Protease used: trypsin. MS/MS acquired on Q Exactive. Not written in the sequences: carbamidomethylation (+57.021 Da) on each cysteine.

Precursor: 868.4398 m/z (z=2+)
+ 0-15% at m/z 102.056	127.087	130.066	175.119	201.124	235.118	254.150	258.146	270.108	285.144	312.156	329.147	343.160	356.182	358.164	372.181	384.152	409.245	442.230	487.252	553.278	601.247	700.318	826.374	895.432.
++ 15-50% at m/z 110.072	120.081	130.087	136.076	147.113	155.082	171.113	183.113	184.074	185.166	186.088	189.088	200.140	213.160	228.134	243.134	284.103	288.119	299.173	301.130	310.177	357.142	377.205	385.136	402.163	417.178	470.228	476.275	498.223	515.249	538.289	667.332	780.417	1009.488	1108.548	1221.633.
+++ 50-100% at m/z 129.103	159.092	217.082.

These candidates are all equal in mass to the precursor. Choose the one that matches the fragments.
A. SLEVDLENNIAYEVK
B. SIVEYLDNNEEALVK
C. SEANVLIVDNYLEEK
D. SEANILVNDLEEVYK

Choice D, SEANILVNDLEEVYK.

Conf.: 99%
Peak identities: immonium E (102.056), y1-H2O (129.103), y1-NH3 (130.087), immonium Y (136.076), y1 (147.113), a2 (189.088), b2 (217.082), b3-H2O (270.108), b3 (288.119), internal-ANI (299.173), y2 (310.177), internal-VND (329.147), internal-NDL (343.160), internal-DLE (358.164), b4-H2O (384.152), b4-NH3 (385.136), b4 (402.163), y3 (409.245), internal-LVND (442.230), a5 (487.252), b5-NH3 (498.223), b5 (515.249), y4 (538.289), y5 (667.332), y6 (780.417), y7 (895.432), y8 (1009.488), y9 (1108.548), y10 (1221.633)